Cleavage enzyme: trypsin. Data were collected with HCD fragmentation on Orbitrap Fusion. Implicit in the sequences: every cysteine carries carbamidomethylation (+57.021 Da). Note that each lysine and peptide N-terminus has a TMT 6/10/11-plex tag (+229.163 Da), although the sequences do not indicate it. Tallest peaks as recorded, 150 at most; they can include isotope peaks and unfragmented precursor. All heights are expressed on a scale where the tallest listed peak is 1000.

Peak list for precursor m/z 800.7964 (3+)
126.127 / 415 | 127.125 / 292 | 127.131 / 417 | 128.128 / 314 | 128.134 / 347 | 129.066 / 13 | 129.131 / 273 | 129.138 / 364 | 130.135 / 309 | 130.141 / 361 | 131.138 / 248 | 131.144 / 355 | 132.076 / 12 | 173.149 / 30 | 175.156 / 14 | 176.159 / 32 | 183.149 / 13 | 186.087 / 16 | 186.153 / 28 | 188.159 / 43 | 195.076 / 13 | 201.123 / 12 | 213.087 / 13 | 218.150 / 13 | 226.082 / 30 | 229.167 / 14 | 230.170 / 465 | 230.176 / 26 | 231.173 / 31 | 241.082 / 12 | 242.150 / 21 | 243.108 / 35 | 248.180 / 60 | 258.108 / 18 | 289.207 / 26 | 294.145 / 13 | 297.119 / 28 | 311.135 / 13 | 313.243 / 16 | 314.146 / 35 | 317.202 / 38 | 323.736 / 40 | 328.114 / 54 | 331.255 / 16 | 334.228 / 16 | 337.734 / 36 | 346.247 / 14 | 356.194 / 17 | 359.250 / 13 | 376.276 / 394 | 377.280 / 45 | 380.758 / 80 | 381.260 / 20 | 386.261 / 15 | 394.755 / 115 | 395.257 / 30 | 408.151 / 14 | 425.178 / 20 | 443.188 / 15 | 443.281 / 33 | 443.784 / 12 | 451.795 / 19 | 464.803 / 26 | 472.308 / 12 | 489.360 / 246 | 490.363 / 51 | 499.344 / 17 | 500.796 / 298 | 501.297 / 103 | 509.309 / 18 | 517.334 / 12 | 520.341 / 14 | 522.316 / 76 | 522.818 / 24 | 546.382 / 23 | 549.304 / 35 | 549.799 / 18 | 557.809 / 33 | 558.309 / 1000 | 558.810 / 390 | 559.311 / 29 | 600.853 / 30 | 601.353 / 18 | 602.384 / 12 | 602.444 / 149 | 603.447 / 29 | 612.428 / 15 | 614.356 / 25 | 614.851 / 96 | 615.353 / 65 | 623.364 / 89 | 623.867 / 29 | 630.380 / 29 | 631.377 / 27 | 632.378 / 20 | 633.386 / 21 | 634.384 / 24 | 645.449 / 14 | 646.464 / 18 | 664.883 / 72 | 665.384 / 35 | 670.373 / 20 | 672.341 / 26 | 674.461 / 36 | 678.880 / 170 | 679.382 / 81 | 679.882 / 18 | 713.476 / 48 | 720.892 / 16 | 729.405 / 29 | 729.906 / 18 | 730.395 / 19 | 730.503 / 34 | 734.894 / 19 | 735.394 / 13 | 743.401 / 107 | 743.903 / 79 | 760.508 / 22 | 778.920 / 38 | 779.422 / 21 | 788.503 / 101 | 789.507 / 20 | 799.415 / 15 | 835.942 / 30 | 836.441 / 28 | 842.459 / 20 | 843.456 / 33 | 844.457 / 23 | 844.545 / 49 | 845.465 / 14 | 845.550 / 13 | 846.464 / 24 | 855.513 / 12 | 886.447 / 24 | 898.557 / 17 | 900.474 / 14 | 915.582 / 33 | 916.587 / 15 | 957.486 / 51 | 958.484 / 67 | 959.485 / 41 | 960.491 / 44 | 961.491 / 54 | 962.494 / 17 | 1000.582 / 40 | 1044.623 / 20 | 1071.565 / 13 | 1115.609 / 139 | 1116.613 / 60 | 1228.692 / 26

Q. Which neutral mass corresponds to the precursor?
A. 2399.367 Da, i.e. (m/z − 1.00728) × 3.

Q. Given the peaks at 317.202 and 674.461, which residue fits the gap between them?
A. That is a gap of 357.259, so it matches lysine (K) with a TMT 6/10/11-plex tag (residue mass 357.258).

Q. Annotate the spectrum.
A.
* 376.276 = y1
* 489.360 = y2
* 602.444 = y3
* 730.503 = y4
* 844.545 = y5
* 915.582 = y6
* 1044.623 = y7
* 317.202 = b1
* 674.461 = b2
* 337.734 = b2++
* 788.503 = b3
* 394.755 = b3++
* 443.281 = b4++
* 1000.582 = b5
* 500.796 = b5++
* 1115.609 = b6
* 558.309 = b6++
* 1228.692 = b7
* 614.851 = b7++
* 678.880 = b8++
* 743.401 = b9++
* 778.920 = b10++
* 835.942 = b11++
* 359.250 = y1-NH3
* 713.476 = y4-NH3
* 898.557 = y6-NH3
* 634.384 = y9-H2O++
* 549.304 = b6-H2O++
* 670.373 = b8-NH3++
* 734.894 = b9-NH3++
* 289.207 = a1
* 646.464 = a2
* 760.508 = a3
* 186.087 = int AN
* 213.087 = int PD
* 242.150 = int LQ
* 243.108 = int NQ
* 258.108 = int QE
* 314.146 = int ANQ
* 328.114 = int PDD
* 356.194 = int NQL
* 443.188 = int QEAN
* 472.308 = int KN
* 230.170 = intact tag
* 126.127 = reporter
* 127.125 = reporter
* 127.131 = reporter
* 128.128 = reporter
* 128.134 = reporter
* 129.131 = reporter
* 129.138 = reporter
* 130.135 = reporter
* 130.141 = reporter
* 131.138 = reporter
* 131.144 = reporter
* 231.173 = intact tag iso1
* 377.280 = y1 iso1
* 395.257 = b3++ iso1
* 443.784 = b4++ iso1
* 490.363 = y2 iso1
* 501.297 = b5++ iso1
* 558.810 = b6++ iso1
* 559.311 = b6++ iso2
* 603.447 = y3 iso1
* 615.353 = b7++ iso1
* 679.382 = b8++ iso1
* 679.882 = b8++ iso2
* 735.394 = b9-NH3++ iso1
* 743.903 = b9++ iso1
* 779.422 = b10++ iso1
* 789.507 = b3 iso1
* 836.441 = b11++ iso1
* 845.550 = y5 iso1
* 916.587 = y6 iso1
* 1116.613 = b6 iso1

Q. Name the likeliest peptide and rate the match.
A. SKNPDDLQEANQLIK (near certain, 99%)

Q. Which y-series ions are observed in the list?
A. y1, y2, y3, y4, y5, y6 and y7.